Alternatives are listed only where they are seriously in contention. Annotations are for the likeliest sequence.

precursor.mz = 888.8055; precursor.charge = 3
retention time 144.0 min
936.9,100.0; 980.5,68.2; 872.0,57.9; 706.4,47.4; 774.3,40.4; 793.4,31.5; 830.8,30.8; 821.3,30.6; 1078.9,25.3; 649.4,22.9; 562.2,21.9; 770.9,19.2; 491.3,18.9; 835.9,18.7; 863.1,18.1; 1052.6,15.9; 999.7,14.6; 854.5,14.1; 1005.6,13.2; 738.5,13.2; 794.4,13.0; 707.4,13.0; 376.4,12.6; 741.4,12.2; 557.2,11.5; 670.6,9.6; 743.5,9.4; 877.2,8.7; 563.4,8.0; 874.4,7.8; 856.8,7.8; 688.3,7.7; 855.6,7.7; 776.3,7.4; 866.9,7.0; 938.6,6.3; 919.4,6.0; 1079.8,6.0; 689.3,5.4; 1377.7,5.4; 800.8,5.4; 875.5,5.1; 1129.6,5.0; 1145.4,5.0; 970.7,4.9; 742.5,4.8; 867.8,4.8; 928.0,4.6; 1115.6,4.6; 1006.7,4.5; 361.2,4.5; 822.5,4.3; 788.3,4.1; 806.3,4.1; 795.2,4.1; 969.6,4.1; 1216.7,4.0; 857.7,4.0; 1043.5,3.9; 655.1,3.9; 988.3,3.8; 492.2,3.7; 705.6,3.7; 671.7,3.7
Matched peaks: b1+ 361.2 | y1+ 376.4 | y2+ 491.3 | y2+ M+1 492.2 | b3+ 557.2 | y3+ 562.2 | y3+ M+1 563.4 | y4+ 649.4 | y5-H2O+ 688.3 | y5+ 706.4 | y5+ M+1 707.4 | b12++ 738.5 | b5+ 741.4 | b5+ M+1 742.5 | b13++ 774.3 | y6+ 793.4 | y6+ M+1 794.4 | b14-H2O++ 821.3 | b14++ 830.8 | b6+ 854.5 | b6+ M+1 855.6 | b16++ 936.9 | b7+ 969.6 | b18-H2O++ 999.7 | y8+ 1005.6 | y8+ M+1 1006.7 | b8+ 1129.6 | b9+ 1216.7
Best hit: [+229.1629]-MPVLALDC[+57.0215]SSDGALLVSGSADK[+229.1629]
Certainty: near certain
PTMs: a TMT 6/10/11-plex tag on the N-terminus, carbamidomethylation on C8 and a TMT 6/10/11-plex tag on K22
Monoisotopic mass: 2663.3916 Da
Backbone bonds with an ion: 16 of 21
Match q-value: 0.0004
Protein: U3 small nucleolar RNA-associated protein 12 (PAPYR_6107, A0ABQ8UIC0)
Precursor neutral mass: 2663.395 Da
Order not shown by the fragments: P2-V3, L4-A5, S10-G12, L15-V16

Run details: The sample under study is from Paratrimastix pyriformis. The sample: material: cells; tmt channels: differential centrifugation subcellular fractions (LOPIT). The enzyme used for digestion was trypsin. Acquisition details: instrument Orbitrap Fusion, fragmentation CID. The fragment scans are low resolution (about ±0.5 m/z).